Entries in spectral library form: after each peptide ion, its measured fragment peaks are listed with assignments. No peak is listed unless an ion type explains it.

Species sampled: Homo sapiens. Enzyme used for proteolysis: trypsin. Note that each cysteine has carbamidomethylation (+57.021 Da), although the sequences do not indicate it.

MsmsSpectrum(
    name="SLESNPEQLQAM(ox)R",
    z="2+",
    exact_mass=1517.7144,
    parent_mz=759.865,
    msms=[
    (173.129, 769, "a2"),
    (175.119, 275, "y1"),
    (201.124, 649, "b2"),
    (312.156, 96, "b3-H2O"),
    (322.158, 102, "y2"),
    (330.166, 304, "b3"),
    (355.162, 140, "int(PEQ)"),
    (393.193, 231, "y3"),
    (399.188, 114, "b4-H2O"),
    (417.198, 81, "b4"),
    (462.745, 76, "y8-CH4SO(2+)"),
    (494.747, 421, "y8(2+)"),
    (513.228, 77, "b5-H2O"),
    (521.251, 195, "y4"),
    (634.331, 207, "y5"),
    (750.867, 96, "prec-H2O(2+)"),
    (762.386, 138, "y6"),
    (924.490, 575, "y8-CH4SO"),
    (988.487, 999, "y8"),
    (1102.520, 78, "y9"),
    (1126.531, 67, "b10"),
    (1189.557, 158, "y10"),
    (1318.588, 75, "y11")
]
)
How sure: firm

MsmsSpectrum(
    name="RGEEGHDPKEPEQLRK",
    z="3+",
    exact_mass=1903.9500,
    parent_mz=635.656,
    msms=[
    (226.155, 227, "int(PK)"),
    (333.652, 33, "b6(2+)"),
    (337.187, 34, "int(PKE-H2O)"),
    (355.199, 170, "int(PKE)"),
    (385.729, 41, "y6(2+)"),
    (391.163, 143, "b7(2+)"),
    (441.246, 26, "y7-H2O(2+)"),
    (472.215, 28, "b4"),
    (503.736, 59, "b9(2+)"),
    (514.300, 55, "y8(2+)"),
    (529.235, 36, "b5"),
    (544.353, 26, "y4"),
    (559.255, 85, "b10-H2O(2+)"),
    (562.825, 646, "y9(2+)"),
    (568.261, 101, "b10(2+)"),
    (666.295, 52, "b6"),
    (764.299, 55, "b7-NH3"),
    (770.452, 440, "y6"),
    (781.321, 999, "b7"),
    (899.495, 222, "y7"),
    (1027.585, 27, "y8"),
    (1124.641, 70, "y9")
]
)
How sure: firm

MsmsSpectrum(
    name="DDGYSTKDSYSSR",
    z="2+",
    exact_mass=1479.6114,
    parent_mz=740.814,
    msms=[
    (136.076, 732, "Imm-Y"),
    (175.118, 253, "y1"),
    (193.097, 238, "int(GY-CO)"),
    (221.090, 67, "int(GY)"),
    (230.149, 73, "int(TK)"),
    (231.062, 262, "b2"),
    (262.150, 76, "y2"),
    (270.074, 82, "b3-H2O"),
    (288.082, 667, "b3"),
    (290.113, 74, "int(GYS-H2O)"),
    (308.124, 67, "int(GYS)"),
    (349.183, 203, "y3"),
    (421.705, 116, "y7(2+)"),
    (451.145, 130, "b4"),
    (472.228, 79, "y8(2+)"),
    (506.742, 72, "y9-H2O(2+)"),
    (512.244, 112, "y4"),
    (515.743, 280, "y9(2+)"),
    (520.170, 100, "b5-H2O"),
    (538.182, 61, "b5"),
    (597.275, 149, "y10(2+)"),
    (599.278, 682, "y5"),
    (625.786, 999, "y11(2+)"),
    (683.298, 373, "y12(2+)"),
    (714.305, 762, "y6"),
    (731.803, 312, "prec-H2O(2+)"),
    (732.305, 410, "prec-NH3(2+)"),
    (842.402, 580, "y7"),
    (882.344, 111, "b8"),
    (943.447, 559, "y8"),
    (1012.463, 91, "y9-H2O"),
    (1030.484, 829, "y9"),
    (1193.531, 94, "y10"),
    (1250.558, 83, "y11")
]
)
How sure: firm

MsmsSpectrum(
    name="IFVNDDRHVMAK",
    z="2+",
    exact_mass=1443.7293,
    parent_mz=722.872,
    msms=[
    (110.071, 119, "Imm-H"),
    (120.081, 446, "Imm-F"),
    (129.102, 454, "y1-H2O"),
    (130.086, 142, "y1-NH3"),
    (147.113, 382, "y1"),
    (200.138, 107, "y2-H2O"),
    (218.150, 504, "y2"),
    (233.165, 949, "a2"),
    (261.160, 999, "b2"),
    (349.191, 607, "y3"),
    (448.258, 128, "y4"),
    (499.248, 370, "b8(2+)"),
    (548.782, 332, "b9(2+)"),
    (585.314, 116, "y5"),
    (592.791, 294, "y10(2+)"),
    (614.302, 200, "b10(2+)"),
    (649.817, 152, "b11(2+)"),
    (666.330, 239, "y11(2+)"),
    (714.369, 129, "prec-NH3(2+)"),
    (741.413, 166, "y6"),
    (856.439, 233, "y7"),
    (860.413, 116, "b7"),
    (971.471, 123, "y8"),
    (997.486, 306, "b8"),
    (1085.524, 384, "y9"),
    (1096.565, 293, "b9"),
    (1166.570, 75, "y10-H2O"),
    (1184.585, 522, "y10"),
    (1199.599, 80, "a10"),
    (1227.583, 240, "b10"),
    (1298.619, 73, "b11"),
    (1331.650, 66, "y11")
]
)
How sure: firm